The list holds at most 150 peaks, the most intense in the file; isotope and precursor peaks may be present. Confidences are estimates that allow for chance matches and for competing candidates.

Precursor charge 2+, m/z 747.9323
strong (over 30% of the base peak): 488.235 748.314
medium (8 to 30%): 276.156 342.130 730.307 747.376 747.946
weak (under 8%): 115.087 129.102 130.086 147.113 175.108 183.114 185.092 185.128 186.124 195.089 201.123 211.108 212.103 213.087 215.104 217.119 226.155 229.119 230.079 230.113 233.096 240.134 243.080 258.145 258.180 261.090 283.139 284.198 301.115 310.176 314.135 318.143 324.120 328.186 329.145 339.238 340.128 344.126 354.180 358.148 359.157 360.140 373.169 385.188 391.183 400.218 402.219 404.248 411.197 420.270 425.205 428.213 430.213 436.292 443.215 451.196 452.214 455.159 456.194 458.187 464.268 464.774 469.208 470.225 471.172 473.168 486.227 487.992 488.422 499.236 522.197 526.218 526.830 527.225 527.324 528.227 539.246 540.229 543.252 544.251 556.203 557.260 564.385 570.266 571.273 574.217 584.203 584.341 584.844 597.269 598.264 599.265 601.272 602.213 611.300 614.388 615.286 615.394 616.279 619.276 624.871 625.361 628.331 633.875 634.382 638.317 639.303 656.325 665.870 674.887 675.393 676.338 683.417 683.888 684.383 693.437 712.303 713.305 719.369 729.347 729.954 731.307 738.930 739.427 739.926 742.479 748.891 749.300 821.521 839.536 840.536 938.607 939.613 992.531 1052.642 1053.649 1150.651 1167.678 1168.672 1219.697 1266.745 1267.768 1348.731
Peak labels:
* 276.156 = y2
* 839.536 = y7
* 258.145 = y2-H2O
* 738.930 = prec-H2O²⁺
* 633.875 = y11²⁺
* 739.427 = prec-H2O²⁺ 13C
* 614.388 = y5
* 129.102 = y1-H2O
* 1167.678 = y10
* 229.119 = b2
* 840.536 = y7 13C
* 147.113 = y1
* 557.260 = b5
* 656.325 = b6
* 201.123 = a2
* 1266.745 = y11
* 1052.642 = y9
* 938.607 = y8
* 634.382 = y11²⁺ 13C
* 329.145 = int VDN
* 584.341 = y10²⁺
* 1168.672 = y10 13C
* 638.317 = b6-H2O
* 639.303 = b6-NH3
* 404.248 = y3
* 540.229 = b5-NH3
* 526.830 = y9²⁺
* 683.417 = y12²⁺
* 739.926 = prec-H2O²⁺ 13C2
* 1219.697 = b11
* 821.521 = y7-H2O
* 130.086 = y1-NH3
* 443.215 = b4
* 628.331 = a6
* 539.246 = b5-H2O
* 310.176 = b3-H2O
* 1150.651 = y10-NH3
* 615.394 = y5 13C
* 564.385 = int PKPIK
* 211.108 = b2-H2O
* 436.292 = int PKPI
* 328.186 = b3
* 584.844 = y10²⁺ 13C
* 625.361 = y11-NH3²⁺
* 428.213 = int VVDN
* 939.613 = y8 13C
* 624.871 = y11-H2O²⁺
* 339.238 = int KPI
* 742.479 = y6
* 665.870 = b12-H2O²⁺
* 425.205 = b4-H2O
* 420.270 = y7²⁺
* 1053.649 = y9 13C
Putative peptide: EVVDNVPKPIKEK
Confidence: very high
Calculated monoisotopic mass: 1493.8453 Da | Error: +3.1 ppm | Matched intensity: 17% | Bonds covered: 11 of 12 | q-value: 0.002 | Observed mass: 1493.850 Da | Order not fixed by the main ion series: P9-I10

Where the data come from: Experimental condition: organism: Desulfofundulus kuznetsovii; strain: TPOSR; material: cells; genotype: wild type; treatment: electron donor: lactate (control); dose: 20 mM; time: mid-exponential phase; setting: 55 °C. Enzyme used for proteolysis: trypsin. Precursors were fragmented using HCD; instrument: Orbitrap Exploris 480.